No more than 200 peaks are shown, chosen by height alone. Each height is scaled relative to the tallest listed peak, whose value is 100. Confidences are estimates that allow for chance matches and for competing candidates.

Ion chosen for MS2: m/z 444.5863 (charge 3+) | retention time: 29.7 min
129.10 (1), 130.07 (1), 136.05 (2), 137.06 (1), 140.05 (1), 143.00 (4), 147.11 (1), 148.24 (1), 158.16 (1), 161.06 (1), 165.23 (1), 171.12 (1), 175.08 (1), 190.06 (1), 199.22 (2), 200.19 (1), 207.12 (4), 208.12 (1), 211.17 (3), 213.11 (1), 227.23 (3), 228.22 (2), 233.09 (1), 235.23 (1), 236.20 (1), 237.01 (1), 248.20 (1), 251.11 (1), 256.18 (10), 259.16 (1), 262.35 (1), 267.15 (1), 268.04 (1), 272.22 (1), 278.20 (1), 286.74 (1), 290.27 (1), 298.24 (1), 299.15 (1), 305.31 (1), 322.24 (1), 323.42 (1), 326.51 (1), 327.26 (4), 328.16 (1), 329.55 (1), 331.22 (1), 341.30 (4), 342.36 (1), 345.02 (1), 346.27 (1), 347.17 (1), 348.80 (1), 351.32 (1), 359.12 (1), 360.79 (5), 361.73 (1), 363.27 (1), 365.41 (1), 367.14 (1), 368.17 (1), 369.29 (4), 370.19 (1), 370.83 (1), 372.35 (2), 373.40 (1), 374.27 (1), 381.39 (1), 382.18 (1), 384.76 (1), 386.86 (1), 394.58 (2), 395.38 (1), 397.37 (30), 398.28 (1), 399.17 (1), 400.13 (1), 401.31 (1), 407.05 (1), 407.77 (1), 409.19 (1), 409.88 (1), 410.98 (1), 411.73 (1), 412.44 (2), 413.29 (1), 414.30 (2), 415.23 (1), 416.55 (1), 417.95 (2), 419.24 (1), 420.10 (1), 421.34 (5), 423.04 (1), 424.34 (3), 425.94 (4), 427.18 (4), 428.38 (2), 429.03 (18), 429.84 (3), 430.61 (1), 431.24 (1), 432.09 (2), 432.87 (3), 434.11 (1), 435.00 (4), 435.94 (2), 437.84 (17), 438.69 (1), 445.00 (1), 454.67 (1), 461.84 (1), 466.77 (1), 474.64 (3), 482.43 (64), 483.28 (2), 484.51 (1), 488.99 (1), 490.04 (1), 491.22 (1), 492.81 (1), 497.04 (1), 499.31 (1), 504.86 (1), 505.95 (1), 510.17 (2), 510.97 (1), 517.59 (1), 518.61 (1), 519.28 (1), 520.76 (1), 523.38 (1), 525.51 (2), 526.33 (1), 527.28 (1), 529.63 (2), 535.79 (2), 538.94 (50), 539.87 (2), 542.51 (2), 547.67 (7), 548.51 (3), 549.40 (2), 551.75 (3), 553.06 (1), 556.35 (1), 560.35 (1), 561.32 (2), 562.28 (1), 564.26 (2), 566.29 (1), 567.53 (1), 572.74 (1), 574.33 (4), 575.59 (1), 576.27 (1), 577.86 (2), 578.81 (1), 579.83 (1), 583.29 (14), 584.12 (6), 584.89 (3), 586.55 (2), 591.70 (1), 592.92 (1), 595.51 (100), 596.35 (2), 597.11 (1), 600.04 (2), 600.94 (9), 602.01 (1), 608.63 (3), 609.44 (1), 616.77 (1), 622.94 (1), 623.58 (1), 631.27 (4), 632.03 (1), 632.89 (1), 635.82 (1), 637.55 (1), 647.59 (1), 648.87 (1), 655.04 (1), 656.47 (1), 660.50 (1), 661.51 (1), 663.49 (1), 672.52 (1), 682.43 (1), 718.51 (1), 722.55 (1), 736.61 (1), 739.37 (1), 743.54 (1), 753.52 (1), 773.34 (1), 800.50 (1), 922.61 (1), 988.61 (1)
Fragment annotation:
y(4)+	564.26
y(5)++ +R	360.79
y(8)++ +AGD	482.43
y(9)++ +I	538.94
y(10)++ +L	595.51
y(10)+++	397.37
b(2)+ +AA	143.00
b(3)+ +L	256.18
b(4)+ +I	369.29
y(7)-H2O++	437.84
b(4)+ isotope	370.19
Likeliest peptide: AALIAGDRELFR - 99%
PTMs: none
Monoisotopic mass: 1330.7357 Da
Error: +1.0 ppm
Share of listed intensity explained: 53%
Bonds covered: 5 of 11
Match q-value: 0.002
Protein: Uncharacterized protein (Tb08.28L1.320, Q57YY3)
Residues: 610-621
Order not shown by the fragments: A5-D7, E9-R12

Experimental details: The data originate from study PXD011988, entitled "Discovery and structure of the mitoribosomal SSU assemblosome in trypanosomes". The sample was prepared from Trypanosoma brucei brucei TREU927. enzyme=trypsin. Run on LTQ Orbitrap Elite. Fragments were measured at unit resolution, so match them within 0.5 m/z.